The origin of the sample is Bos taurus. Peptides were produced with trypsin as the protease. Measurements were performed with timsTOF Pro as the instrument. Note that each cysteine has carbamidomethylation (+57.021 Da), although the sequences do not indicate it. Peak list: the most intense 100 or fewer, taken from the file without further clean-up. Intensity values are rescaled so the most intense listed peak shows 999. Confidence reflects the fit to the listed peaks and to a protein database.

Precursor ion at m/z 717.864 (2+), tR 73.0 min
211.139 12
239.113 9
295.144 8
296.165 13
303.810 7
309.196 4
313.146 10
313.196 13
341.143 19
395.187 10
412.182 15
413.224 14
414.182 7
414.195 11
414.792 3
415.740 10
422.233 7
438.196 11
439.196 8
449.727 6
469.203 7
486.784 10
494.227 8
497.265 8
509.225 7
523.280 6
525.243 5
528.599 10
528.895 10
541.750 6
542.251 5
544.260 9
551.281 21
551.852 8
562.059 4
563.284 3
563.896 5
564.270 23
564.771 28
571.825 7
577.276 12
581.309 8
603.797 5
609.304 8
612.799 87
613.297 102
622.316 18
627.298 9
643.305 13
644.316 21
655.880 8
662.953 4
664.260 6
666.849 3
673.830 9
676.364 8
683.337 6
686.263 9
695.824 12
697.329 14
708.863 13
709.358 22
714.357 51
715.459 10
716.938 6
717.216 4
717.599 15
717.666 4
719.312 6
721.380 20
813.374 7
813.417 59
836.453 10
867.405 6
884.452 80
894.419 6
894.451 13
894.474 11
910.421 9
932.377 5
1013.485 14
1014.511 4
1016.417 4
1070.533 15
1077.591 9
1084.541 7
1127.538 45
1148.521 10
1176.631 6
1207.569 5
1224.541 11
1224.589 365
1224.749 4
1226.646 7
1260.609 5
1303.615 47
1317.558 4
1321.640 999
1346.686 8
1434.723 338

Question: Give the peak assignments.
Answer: 239.113 (int(TH)), 341.143 (int(PGGE)), 412.182 (int(PGGEA)), 413.224 (y3), 422.233 (b5), 438.196 (int(PPGGE)), 469.203 (int(TETH)), 525.243 (y4-NH3), 551.281 (b6), 564.270 (y11 2+), 564.771 (y11 2+ iso1), 603.797 (y12-H2O 2+), 612.799 (y12 2+), 613.297 (y12 2+ iso1), 622.316 (b7), 643.305 (y5), 697.329 (y6-NH3), 708.863 (precursor-H2O 2+), 709.358 (precursor-NH3 2+), 714.357 (y6), 721.380 (b8), 813.417 (y7), 884.452 (y8), 1013.485 (y9), 1127.538 (y11), 1207.569 (y12-NH3), 1224.589 (y12), 1260.609 (b13), 1321.640 (y13), 1434.723 (precursor)

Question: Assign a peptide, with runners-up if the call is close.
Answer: LPPGGEAVATETHR
Posterior probability: 0.99
Not ruled out: -

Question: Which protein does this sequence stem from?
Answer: Oviduct-specific glycoprotein (OVGP1, Q28042), residues 421 to 434.

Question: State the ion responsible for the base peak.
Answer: The ion observed at m/z 1321.640 is y13. It represents the last 13 residues (PPGGEAVATETHR), charge 1+.

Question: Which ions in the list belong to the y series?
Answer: y3, y5, y6, y7, y8, y9, y11, y12 and y13.